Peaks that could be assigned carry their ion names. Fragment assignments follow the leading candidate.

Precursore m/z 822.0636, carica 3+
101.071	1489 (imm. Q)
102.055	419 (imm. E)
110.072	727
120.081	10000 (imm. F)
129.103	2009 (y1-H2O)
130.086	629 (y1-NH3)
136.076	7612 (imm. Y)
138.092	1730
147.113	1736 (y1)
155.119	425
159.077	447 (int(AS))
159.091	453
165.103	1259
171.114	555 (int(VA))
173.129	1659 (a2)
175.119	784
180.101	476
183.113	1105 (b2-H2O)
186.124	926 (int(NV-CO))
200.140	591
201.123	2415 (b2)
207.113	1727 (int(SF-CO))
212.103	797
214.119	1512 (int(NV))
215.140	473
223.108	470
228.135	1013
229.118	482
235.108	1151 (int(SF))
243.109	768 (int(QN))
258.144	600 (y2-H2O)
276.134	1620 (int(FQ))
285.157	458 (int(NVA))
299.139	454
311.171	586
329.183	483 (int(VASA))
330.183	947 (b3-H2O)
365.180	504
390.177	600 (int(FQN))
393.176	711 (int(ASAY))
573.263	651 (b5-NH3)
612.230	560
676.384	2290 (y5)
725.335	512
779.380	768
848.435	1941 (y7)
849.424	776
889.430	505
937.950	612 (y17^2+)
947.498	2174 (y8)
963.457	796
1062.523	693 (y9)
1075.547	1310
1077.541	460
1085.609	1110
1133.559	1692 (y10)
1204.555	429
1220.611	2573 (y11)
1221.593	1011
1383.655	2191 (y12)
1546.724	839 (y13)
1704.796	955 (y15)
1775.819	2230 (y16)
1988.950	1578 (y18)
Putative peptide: ISFQNVASAYYSADVGDMRLEK, almost certain, 99%
Elemental formula: C108H166N28O36S; Error: -2.0 ppm; Explained intensity: 76%; Bond coverage: 14 of 21; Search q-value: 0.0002; Organism: Bacillus subtilis; Residues whose order the peaks leave open: I1-S2, F3-Q4, S8-A9, G16-D17, M18-E21

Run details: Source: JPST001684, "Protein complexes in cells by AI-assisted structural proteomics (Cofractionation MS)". The sample was prepared from Bacillus subtilis subsp. subtilis str. 168. Experimental condition: strain: 168. Enzymatic digestion was performed using trypsin. The mass spectrometer used for acquisition was Q Exactive.